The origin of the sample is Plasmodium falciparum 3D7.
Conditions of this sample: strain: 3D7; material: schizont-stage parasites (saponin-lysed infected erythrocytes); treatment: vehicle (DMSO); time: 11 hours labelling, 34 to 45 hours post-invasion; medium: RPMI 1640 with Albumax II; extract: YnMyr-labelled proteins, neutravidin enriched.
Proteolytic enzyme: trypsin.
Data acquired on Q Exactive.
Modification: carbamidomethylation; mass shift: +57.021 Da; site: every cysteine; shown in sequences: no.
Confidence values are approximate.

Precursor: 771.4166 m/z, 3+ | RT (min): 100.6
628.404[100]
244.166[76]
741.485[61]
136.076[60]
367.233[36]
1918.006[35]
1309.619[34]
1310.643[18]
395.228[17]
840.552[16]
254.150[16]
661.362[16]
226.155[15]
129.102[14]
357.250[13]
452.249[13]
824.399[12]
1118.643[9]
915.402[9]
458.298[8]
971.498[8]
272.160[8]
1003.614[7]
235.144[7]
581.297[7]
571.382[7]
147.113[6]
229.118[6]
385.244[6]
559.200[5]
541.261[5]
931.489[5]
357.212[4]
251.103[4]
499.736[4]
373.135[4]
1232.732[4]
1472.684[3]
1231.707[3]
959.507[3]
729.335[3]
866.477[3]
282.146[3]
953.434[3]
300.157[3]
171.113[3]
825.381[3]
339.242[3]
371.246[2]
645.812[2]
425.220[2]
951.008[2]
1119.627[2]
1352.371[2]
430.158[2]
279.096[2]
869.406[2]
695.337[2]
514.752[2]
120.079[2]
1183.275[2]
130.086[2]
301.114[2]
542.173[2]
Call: [Gln->pyro-Glu]-QGLLGENEEKLDYVLGLTLPK - 0.99
Modified residues: cyclisation to pyroglutamate on the N-terminus
Elemental formula: C105H170N24O34
Precursor mass error: -1.4 ppm
Explained intensity: 84%
Cleavages seen: 17 of 20
Species: Plasmodium falciparum
Precursor neutral mass: 2311.228 Da
Residues the ladder does not order: Q1-L3
Fragment assignments: y1-18 at 129.10, y1-17 at 130.09, imm(Y) at 136.08, y1 at 147.11, int(GL) at 171.11, y2-18 at 226.16, int(LD) at 229.12, y2 at 244.17, int(DY-28) at 251.10, a3 at 254.15, int(GLT) at 272.16, int(DY) at 279.10, b3 at 282.15, int(LGE) at 300.16, int(GEN) at 301.11, int(KLD) at 357.21, y3 at 357.25, a4 at 367.23, y7^2+ at 371.25, int(ENE) at 373.14, int(LGLT) at 385.24, b4 at 395.23, int(GENE) at 430.16, b5 at 452.25, y4 at 458.30, b10^2+ at 541.26, y5 at 571.38, b6 at 581.30, y6 at 628.40, b7 at 695.34, y7 at 741.49, y8 at 840.55, y15^2+ at 866.48, y17-17^2+ at 951.01, b9 at 953.43, y17^2+ at 959.51, y9 at 1003.61, y10 at 1118.64, y11 at 1231.71, b12 at 1309.62, b13 at 1472.68, y17 at 1918.01